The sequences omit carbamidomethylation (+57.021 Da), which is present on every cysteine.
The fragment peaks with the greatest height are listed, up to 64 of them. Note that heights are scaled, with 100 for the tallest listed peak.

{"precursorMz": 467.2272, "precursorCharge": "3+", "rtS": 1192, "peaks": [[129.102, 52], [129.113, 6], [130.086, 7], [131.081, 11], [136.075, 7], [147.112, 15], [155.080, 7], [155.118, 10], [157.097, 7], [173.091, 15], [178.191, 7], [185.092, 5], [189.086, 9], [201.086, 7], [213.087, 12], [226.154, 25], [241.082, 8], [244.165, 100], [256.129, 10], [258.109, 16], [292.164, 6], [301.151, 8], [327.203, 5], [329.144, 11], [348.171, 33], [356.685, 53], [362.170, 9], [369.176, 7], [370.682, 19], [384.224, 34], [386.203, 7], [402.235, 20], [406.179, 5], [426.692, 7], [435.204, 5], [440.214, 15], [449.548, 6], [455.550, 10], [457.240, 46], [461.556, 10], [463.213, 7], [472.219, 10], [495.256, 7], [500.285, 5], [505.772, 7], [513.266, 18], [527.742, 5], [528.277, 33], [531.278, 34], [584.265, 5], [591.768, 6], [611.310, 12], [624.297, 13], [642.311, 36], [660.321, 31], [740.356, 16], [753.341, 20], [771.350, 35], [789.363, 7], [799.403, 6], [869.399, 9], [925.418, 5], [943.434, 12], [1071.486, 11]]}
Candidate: KAEGAATE(-h2o)EEGTPK (low); alternatively KAEGAAT(-h2o)EEEGTPK (very low); alternatively KAEGAATEE(-h2o)EGTPK (very low)
Protein: Brain acid soluble protein 1 (BASP1, P80723); Residues: 25-38
Fragment assignments under the best match: y1-H2O+ 129.102, y1-NH3+ 130.086, y1+ 147.112, int AT-H2O 155.080, int AT 173.091, b4-NH3++ 185.092, int AE 201.086, int TE(-h2o) 213.087, y2-H2O+ 226.154, int E(-h2o)E 241.082, y2+ 244.165, b6-NH3++ 256.129, int AEG 258.109, int GAAT 301.151, y3-H2O+ 327.203, int AEGA 329.144, b8-NH3++ 362.170, b4-NH3+ 369.176, b8++ 370.682, y4-H2O+ 384.224, b4+ 386.203, y4+ 402.235, b9-NH3++ 426.692, b9++ 435.204, b5-NH3+ 440.214, b5+ 457.240, prec-NH3+++ 461.556, y9-H2O++ 463.213, y9++ 472.219, a6+ 500.285, y5-H2O+ 513.266, y11-NH3++ 527.742, b6+ 528.277, y5+ 531.278, y12-H2O++ 591.768, b7-H2O+ 611.310, y6-H2O+ 642.311, y6+ 660.321, b8+ 740.356, y7-H2O+ 753.341, y7+ 771.350, b9+ 869.399, y9-H2O+ 925.418, y9+ 943.434, y11+ 1071.486

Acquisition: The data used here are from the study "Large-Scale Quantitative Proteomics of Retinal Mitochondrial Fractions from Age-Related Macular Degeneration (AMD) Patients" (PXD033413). The sample was sourced from Homo sapiens. Experimental condition: material: retinal pigment epithelium, organelle-enriched fraction; clinical group: early AMD (Minnesota Grading System stage 2). Digestion was done with trypsin. The spectra were recorded on Orbitrap Fusion Lumos.